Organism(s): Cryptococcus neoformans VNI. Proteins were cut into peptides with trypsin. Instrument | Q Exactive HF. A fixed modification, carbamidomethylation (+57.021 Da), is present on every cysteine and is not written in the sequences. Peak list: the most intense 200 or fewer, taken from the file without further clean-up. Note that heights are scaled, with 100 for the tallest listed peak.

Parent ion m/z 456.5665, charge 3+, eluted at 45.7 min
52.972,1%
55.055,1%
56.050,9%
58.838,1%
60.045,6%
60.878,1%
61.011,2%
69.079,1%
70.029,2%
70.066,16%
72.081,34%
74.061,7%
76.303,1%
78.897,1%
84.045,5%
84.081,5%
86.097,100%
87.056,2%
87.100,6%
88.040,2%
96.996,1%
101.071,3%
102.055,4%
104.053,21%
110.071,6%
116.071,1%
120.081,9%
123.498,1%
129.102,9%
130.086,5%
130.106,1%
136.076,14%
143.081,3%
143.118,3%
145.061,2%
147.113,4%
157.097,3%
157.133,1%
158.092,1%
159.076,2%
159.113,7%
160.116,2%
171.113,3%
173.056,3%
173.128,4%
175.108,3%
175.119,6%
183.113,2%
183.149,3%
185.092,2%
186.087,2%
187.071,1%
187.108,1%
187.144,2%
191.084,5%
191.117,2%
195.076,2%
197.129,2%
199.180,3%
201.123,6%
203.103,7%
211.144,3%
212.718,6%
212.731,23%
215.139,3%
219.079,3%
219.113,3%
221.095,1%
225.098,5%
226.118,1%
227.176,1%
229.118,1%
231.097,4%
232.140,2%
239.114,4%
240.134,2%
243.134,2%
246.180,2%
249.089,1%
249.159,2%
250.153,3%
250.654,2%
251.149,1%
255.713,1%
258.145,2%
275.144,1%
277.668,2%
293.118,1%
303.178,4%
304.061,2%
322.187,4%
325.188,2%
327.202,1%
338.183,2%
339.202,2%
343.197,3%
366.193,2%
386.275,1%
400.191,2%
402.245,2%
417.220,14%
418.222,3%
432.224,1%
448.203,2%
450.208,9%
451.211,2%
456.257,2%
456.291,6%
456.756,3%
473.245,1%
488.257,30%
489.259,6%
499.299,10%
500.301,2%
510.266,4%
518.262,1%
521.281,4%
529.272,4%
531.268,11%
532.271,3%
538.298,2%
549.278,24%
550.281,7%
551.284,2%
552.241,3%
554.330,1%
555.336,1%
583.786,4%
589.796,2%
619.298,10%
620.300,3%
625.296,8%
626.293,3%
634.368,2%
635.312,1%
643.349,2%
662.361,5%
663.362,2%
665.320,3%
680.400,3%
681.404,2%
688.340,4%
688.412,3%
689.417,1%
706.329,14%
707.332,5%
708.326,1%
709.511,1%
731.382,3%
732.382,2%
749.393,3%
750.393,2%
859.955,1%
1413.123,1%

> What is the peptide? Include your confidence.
{"HTGPGVLSMANAGR": "firm"}

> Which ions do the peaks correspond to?
Imm-S 60.05; Imm-P 70.07; Imm-V 72.08; Imm-T 74.06; Imm-L/I 86.10; Imm-N 87.06; Imm-L/I 13C 87.10; Imm-M 104.05; Imm-H 110.07; int. GV-CO 129.10; int. GV-CO 13C 130.11; int. GV 157.10; y1-NH3 158.09; int. TG 159.08; int. LS-CO 173.13; y1 175.12; int. LS-H2O 183.11; int. AN 186.09; int. SM-CO 191.08; int. LS 201.12; int. SM 219.08; y2 232.14; b2 239.11; b6++ 275.14; y3 303.18; b8-H2O++ 366.19; y4-NH3 400.19; y4 417.22; y4 13C 418.22; b5 450.21; b5 13C 451.21; y5 488.26; y5 13C 489.26; a6 521.28; b6-H2O 531.27; b6-H2O 13C 532.27; b6 549.28; b6 13C 550.28; b6 13C2 551.28; y6 619.30; y6 13C 620.30; a7 634.37; b7 662.36; b7 13C 663.36; y7 706.33; y7 13C 707.33; b8-H2O 731.38; b8-H2O 13C 732.38; b8 749.39; b8 13C 750.39